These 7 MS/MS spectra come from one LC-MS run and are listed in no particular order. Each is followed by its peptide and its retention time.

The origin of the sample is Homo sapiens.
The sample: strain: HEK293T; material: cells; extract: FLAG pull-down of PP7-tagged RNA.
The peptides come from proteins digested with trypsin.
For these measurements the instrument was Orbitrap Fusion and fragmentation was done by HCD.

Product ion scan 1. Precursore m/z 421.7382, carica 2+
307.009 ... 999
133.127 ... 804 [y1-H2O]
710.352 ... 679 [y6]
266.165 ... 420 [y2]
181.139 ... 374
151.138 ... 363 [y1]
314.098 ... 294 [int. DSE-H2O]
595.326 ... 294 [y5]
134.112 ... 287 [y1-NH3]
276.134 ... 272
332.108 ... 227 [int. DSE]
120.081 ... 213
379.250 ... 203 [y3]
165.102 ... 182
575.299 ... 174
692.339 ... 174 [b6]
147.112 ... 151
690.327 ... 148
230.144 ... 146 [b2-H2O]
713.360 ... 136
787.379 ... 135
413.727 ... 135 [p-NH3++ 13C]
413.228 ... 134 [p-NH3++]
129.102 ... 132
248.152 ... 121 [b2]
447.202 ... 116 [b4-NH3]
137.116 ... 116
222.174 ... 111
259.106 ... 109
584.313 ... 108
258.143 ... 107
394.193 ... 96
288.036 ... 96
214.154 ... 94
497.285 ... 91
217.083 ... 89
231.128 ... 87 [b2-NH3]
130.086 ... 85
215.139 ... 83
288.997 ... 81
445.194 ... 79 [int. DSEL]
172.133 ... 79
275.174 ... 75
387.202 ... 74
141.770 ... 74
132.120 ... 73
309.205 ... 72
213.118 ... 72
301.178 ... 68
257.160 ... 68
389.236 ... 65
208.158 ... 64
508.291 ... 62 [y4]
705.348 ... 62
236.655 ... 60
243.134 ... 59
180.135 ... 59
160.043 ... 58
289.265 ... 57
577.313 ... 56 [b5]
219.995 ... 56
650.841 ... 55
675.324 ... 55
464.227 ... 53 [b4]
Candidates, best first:
#1 K(+4)DSELDK(+4) [0.99]
RT: 35.1 min

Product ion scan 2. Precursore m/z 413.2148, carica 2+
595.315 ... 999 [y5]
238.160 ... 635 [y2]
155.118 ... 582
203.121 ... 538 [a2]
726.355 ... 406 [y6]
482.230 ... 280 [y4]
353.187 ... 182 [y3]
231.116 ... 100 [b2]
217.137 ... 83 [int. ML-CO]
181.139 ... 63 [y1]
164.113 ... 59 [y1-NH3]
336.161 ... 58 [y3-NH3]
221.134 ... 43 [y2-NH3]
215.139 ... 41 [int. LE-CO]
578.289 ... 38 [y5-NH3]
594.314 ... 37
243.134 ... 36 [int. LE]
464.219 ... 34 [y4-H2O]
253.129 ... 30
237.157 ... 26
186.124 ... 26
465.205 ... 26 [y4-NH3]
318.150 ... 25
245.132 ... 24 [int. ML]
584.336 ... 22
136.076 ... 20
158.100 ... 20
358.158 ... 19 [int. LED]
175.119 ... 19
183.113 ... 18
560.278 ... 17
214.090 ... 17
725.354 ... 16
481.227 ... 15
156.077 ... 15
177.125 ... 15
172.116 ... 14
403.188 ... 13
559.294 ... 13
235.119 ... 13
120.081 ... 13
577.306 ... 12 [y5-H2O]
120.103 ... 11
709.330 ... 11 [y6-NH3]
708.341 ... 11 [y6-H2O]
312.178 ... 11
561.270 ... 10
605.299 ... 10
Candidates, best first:
#1 VMLEDGR(+6) [0.99]
RT: 60.9 min

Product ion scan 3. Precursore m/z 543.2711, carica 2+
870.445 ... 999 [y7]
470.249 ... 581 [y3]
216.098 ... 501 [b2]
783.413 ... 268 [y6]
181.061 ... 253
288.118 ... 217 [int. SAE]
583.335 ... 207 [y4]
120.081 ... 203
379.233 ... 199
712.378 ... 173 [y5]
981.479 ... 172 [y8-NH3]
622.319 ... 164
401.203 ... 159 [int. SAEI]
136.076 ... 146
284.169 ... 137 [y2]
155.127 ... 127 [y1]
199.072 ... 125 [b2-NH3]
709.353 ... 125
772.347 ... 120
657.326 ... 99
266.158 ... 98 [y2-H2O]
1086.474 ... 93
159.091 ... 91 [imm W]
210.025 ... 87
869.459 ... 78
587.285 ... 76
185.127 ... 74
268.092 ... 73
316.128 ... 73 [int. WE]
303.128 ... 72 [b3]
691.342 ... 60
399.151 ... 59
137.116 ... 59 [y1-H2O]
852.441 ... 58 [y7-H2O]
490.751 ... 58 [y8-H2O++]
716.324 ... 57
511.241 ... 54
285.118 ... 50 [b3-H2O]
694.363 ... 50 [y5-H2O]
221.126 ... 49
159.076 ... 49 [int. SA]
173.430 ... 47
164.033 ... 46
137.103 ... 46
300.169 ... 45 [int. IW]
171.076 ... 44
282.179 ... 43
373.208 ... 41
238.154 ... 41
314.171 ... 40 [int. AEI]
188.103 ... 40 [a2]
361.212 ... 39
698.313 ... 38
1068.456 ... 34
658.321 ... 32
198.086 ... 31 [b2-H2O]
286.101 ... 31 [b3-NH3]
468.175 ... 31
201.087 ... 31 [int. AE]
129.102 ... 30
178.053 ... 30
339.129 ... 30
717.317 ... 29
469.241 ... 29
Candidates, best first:
#1 SQSAEIWEK(+8) [0.99]
RT: 74.1 min

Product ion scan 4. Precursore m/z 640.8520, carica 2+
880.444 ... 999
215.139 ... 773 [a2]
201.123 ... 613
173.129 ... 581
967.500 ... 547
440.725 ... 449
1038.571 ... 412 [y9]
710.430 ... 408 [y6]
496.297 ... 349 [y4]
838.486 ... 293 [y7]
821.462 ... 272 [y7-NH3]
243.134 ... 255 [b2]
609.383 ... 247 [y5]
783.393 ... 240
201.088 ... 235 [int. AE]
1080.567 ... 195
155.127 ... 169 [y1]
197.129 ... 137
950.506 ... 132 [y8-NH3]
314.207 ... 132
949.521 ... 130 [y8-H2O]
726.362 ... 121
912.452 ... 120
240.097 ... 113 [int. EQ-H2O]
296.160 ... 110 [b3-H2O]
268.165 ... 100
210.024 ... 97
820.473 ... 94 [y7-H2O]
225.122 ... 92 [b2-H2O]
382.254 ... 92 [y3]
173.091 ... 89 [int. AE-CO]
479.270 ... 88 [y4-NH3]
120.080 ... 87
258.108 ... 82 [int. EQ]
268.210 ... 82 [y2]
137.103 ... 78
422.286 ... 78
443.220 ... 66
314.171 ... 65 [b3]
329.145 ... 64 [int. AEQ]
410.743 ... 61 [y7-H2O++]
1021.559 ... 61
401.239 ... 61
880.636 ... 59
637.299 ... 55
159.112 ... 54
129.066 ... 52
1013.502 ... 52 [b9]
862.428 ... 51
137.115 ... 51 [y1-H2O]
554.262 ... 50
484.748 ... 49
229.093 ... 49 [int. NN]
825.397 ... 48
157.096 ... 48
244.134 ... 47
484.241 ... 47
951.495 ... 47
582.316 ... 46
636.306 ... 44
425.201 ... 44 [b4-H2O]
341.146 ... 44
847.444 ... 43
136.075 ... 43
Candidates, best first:
#1 ELAEQTLNNIK(+8) [0.99]
RT: 88.1 min

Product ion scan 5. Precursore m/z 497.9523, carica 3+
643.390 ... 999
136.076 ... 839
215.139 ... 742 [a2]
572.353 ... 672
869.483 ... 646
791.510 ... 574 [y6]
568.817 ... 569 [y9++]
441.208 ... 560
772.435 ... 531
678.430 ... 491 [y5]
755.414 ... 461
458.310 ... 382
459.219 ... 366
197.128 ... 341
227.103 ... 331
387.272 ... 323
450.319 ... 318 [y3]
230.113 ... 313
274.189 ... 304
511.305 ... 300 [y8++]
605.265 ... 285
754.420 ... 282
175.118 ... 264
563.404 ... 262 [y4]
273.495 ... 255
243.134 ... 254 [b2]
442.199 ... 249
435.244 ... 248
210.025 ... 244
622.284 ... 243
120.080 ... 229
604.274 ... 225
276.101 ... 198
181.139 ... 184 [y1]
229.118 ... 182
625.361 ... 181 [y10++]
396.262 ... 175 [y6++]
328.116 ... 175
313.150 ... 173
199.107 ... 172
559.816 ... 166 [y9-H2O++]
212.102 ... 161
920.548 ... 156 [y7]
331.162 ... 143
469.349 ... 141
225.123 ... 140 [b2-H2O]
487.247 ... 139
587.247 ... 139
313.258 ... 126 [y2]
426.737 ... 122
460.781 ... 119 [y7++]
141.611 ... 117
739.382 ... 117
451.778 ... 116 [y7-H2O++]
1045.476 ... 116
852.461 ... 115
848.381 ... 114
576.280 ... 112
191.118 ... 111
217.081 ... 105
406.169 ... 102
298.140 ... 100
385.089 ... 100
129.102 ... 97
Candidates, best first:
#1 ELLDTELDLHK(+4)R(+6) [0.99]
RT: 86.2 min

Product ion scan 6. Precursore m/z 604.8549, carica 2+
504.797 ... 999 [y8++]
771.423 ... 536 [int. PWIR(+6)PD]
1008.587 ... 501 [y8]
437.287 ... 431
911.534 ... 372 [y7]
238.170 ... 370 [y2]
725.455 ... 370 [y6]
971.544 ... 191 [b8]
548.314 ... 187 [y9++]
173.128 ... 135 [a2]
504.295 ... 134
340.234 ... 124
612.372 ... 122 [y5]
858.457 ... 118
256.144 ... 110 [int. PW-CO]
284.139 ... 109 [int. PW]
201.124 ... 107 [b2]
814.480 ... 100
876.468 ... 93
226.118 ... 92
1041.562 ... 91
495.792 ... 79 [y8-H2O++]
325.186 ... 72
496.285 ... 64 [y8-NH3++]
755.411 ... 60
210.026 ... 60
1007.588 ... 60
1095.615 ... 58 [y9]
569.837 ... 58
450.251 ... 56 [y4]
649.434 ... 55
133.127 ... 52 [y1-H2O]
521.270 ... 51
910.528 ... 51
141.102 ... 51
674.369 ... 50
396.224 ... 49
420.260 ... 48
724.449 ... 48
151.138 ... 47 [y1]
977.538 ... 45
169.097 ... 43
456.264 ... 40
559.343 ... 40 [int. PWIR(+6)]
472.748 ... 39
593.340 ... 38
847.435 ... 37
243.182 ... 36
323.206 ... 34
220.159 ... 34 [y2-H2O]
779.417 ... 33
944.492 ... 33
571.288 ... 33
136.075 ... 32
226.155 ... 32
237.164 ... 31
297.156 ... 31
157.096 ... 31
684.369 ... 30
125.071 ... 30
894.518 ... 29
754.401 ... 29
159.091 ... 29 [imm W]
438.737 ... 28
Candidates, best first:
#1 LSPWIR(+6)PDSK(+4) [0.99]
RT: 78.7 min

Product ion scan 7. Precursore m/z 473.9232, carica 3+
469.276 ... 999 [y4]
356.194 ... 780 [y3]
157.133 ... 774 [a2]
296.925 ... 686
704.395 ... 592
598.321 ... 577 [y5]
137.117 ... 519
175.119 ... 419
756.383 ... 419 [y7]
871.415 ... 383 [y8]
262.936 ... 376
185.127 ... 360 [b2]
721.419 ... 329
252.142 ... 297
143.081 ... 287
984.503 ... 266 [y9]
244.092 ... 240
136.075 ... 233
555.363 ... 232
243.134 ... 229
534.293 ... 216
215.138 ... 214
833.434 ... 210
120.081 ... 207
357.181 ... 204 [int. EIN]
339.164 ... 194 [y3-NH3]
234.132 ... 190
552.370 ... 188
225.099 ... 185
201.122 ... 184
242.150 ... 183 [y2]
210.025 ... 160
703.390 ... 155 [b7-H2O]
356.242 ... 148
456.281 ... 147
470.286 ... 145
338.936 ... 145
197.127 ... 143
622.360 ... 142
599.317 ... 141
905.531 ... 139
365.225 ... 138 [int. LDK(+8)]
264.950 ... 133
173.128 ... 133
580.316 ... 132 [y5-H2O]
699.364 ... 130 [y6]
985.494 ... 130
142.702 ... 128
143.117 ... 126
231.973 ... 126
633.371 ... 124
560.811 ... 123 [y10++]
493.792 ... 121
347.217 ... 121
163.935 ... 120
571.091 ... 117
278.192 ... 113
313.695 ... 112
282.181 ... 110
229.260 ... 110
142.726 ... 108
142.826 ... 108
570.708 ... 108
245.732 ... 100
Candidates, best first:
#1 ALDK(+8)LDGTEINGR(+10) [0.99]
RT: 73.1 min